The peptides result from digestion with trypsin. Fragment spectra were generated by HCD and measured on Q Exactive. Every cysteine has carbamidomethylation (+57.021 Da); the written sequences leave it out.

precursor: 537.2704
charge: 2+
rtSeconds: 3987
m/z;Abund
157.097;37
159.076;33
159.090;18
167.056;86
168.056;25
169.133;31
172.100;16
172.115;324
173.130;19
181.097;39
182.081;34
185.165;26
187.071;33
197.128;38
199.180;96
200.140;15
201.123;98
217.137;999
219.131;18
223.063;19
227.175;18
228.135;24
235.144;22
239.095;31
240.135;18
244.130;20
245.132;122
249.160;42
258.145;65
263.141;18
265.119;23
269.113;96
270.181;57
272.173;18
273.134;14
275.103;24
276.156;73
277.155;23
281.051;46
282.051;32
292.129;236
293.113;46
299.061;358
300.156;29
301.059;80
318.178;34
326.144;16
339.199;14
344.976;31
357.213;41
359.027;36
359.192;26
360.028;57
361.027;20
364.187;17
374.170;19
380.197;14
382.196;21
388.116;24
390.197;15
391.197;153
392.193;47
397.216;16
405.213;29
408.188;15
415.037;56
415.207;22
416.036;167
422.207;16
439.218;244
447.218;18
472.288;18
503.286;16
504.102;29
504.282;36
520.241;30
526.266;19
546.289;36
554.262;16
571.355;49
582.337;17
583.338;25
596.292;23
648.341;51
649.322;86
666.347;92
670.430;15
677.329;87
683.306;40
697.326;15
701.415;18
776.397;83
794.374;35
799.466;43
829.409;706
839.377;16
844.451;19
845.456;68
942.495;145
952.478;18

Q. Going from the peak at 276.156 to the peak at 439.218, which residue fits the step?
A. A residue mass of 163.063, that of tyrosine (Y), matches the observed gap of 163.062.

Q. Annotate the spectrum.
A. 276.156 (y2 +EK); 439.218 (y3 +Y); 666.347 (y5 +QV); 829.409 (y6 +Y); 415.207 (y6^2); 942.495 (y7 +I); 245.132 (b2 +MI); 258.145 (y2-H2O); 648.341 (y5-H2O); 649.322 (y5-NH3); 217.137 (a2); 380.197 (a3); 200.140 (internal QV-CO); 228.135 (internal QV); 235.144 (internal VY-CO); 249.160 (internal IY-CO); 263.141 (internal VY); 265.119 (internal YE-CO); 275.103 (internal YE-H2O); 277.155 (internal IY); 292.129 (internal YQ); 293.113 (internal YE); 391.197 (internal YQV); 405.213 (internal IYQ); 504.282 (internal IYQV); 520.241 (internal QVYE); 554.262 (internal YQVY)

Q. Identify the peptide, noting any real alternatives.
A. MIYQVYEK (confidence 99%)

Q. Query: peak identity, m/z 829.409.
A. m/z 829.409 represents y6, namely the last 6 residues (YQVYEK), charge 1+.

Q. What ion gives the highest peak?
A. The ion at m/z 217.137 is a2, corresponding to the first 2 residues (MI), charge 1+, minus CO.

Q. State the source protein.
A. Putative dihydroorotate dehydrogenase A (fumarate) (pyrD, O66461), residues 226 to 233.